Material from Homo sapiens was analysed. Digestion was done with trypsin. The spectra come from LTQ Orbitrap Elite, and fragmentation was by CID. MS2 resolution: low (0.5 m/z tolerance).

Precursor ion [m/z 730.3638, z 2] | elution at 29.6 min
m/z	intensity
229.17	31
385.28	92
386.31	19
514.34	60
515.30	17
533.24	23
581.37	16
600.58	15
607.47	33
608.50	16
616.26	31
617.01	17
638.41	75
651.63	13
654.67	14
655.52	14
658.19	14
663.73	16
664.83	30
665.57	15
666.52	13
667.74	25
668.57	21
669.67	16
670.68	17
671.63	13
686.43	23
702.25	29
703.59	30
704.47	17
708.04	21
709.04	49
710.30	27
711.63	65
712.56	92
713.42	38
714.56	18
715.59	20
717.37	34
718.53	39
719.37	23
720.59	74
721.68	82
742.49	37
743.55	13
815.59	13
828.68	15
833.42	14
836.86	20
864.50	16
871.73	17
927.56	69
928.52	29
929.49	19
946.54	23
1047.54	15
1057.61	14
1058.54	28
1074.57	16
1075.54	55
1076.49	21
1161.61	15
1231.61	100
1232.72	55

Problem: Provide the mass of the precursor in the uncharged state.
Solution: The m/z less the proton mass (1.00728), all multiplied by 2, is 1458.713 Da.

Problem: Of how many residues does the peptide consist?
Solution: 13 residues.

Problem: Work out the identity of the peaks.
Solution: y2 +PL at 229.17 | y3 +R at 385.28 | y4 +E at 514.34 | y6 +DL at 742.49 | y8 +GQ at 927.56 | y9 +M(ox) at 1074.57 | y10 +S at 1161.61 | y10++ at 581.37 | y11++ +N at 638.41 | b5 at 533.24 | b8 +GQD at 833.42 | b9 +L at 946.54 | b10 +E at 1075.54 | b11 +R at 1231.61 | b12++ +P at 664.83 | b10-NH3 at 1058.54 | a10 at 1047.54 | parent-H2O++ at 721.68 | y6 iso1 at 743.55 | y8 iso1 at 928.52 | b10 iso1 at 1076.49 | b11 iso1 at 1232.72

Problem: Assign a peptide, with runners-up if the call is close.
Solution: ALNSM(ox)GQDLERPL
Confidence: 99%
Other possibilities: n/a

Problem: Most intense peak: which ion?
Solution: m/z: 1231.61 | Ion: b11 | Description: the first 11 residues (ALNSMGQDLER), charge 1+

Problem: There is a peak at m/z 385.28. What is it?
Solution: The ion observed at m/z 385.28 is y3. It represents the last 3 residues (RPL), charge 1+.

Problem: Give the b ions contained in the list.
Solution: b5, b8, b9, b10, b11 and b12.

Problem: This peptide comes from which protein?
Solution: Desmoglein-1 (DSG1, Q02413), residues 129 to 141.